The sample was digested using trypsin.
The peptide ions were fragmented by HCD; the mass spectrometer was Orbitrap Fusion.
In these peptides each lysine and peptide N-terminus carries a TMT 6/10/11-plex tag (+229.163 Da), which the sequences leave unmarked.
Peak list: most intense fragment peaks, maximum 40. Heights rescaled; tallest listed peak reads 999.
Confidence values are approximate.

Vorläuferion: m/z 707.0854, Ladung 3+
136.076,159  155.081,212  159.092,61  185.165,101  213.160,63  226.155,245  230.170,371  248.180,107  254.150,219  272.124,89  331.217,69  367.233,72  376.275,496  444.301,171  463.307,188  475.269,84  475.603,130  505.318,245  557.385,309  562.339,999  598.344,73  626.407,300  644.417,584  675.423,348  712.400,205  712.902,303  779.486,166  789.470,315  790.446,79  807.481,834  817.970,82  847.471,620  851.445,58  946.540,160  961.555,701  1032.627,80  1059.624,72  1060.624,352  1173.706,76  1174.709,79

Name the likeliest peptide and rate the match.
TLLSYPGVLVGDIGEK
P(correct): 99%

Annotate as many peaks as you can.
136.076 [imm(Y)] | 155.081 [int PG] | 185.165 [int VL-CO] | 213.160 [int VL] | 230.170 [whole tag] | 254.150 [int PGV] | 272.124 [int VGD] | 331.217 [b1] | 367.233 [int PGVL] | 376.275 [y1] | 444.301 [b2] | 505.318 [y2] | 557.385 [b3] | 562.339 [y3] | 626.407 [b4-H2O] | 644.417 [b4] | 675.423 [y4] | 779.486 [a5] | 789.470 [b5-H2O] | 790.446 [y5] | 807.481 [b5] | 847.471 [y6] | 946.540 [y7] | 961.555 [b7] | 1032.627 [a8] | 1059.624 [y8] | 1060.624 [b8] | 1173.706 [b9] | 1174.709 [b9 isotope]

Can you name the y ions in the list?
y1, y2, y3, y4, y5, y6, y7 and y8.

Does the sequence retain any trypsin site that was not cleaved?
None.